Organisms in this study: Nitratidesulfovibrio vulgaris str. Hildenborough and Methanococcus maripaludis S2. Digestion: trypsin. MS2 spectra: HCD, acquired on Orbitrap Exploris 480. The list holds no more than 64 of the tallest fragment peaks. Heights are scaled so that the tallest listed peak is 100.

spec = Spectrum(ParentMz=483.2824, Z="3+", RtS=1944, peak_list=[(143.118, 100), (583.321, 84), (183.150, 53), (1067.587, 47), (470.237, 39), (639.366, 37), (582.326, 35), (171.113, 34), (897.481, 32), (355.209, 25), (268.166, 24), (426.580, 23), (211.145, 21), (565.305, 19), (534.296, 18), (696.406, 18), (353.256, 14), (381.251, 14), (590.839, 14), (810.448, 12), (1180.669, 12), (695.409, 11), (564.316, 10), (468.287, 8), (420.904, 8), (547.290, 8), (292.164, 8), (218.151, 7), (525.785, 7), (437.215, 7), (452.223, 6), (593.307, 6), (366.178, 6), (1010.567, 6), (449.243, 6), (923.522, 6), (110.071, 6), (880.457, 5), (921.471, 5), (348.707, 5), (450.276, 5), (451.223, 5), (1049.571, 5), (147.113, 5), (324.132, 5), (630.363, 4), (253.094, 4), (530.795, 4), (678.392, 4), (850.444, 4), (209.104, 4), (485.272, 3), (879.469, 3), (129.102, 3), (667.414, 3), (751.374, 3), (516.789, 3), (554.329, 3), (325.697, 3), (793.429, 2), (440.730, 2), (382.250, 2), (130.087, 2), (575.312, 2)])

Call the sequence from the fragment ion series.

Converting the precursor at m/z 483.2824 (3+) to neutral mass gives 1446.825 Da.

With water plus a proton (19.018) as the starting point, the y ladder from the C-terminus reads:
y1 147.113: +128.095 = K
y2 218.151: +71.038 = A
y3 355.209: +137.058 = H
y4 470.237: +115.028 = D
y5 583.321: +113.084 = L/I
y6 696.406: +113.085 = L/I
y7 810.448: +114.042 = N
y8 897.481: +87.033 = S
y9 1010.567: +113.086 = L/I
y10 1067.587: +57.020 = G
y11 1180.669: +113.082 = L/I
Remainder from the last y ion to MH+: 267.16 = an unread stretch

Series: b; read from: N-terminus; start: a proton (1.007):
b2 171.113: +170.106 = a gap consistent with A + V, or G + L/I
b3 268.166: +97.053 = P
b4 381.251: +113.085 = L/I

That gives [gap 170.106]PLGLSNLLDHAK; these steps do not settle the rest. Read L as L or I.

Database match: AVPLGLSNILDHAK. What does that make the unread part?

AV accounts for the 170.106 gap (calc. 170.106).
Its calculated mass is 1446.819 Da, and the precursor gives 1446.825.

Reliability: 99%
Interpreted peaks:
* 110.07 = imm H
* 129.10 = y(1)-H2O
* 130.09 = y(1)-NH3
* 143.12 = a(2)
* 147.11 = y(1)
* 171.11 = b(2)
* 183.15 = internal PL-CO
* 209.10 = internal HA
* 211.15 = internal PL
* 218.15 = y(2)
* 253.09 = internal DH
* 268.17 = b(3)
* 292.16 = y(5)++
* 324.13 = internal DHA
* 348.71 = y(6)++
* 353.26 = a(4)
* 355.21 = y(3)
* 366.18 = internal LDH
* 381.25 = b(4)
* 426.58 = y(12)+++
* 437.22 = internal LDHA
* 440.73 = y(8)-NH3++
* 449.24 = y(8)++
* 452.22 = y(4)-H2O
* 470.24 = y(4)
* 525.79 = y(10)-NH3++
* 534.30 = y(10)++
* 565.31 = y(5)-H2O
* 582.33 = y(11)-NH3++
* 583.32 = y(5)
* 590.84 = y(11)++
* 630.36 = y(12)-H2O++
* 639.37 = y(12)++
* 678.39 = y(6)-H2O
* 696.41 = y(6)
* 793.43 = y(7)-NH3
* 810.45 = y(7)
* 879.47 = y(8)-H2O
* 880.46 = y(8)-NH3
* 897.48 = y(8)
* 1010.57 = y(9)
* 1049.57 = y(10)-H2O
* 1067.59 = y(10)
* 1180.67 = y(11)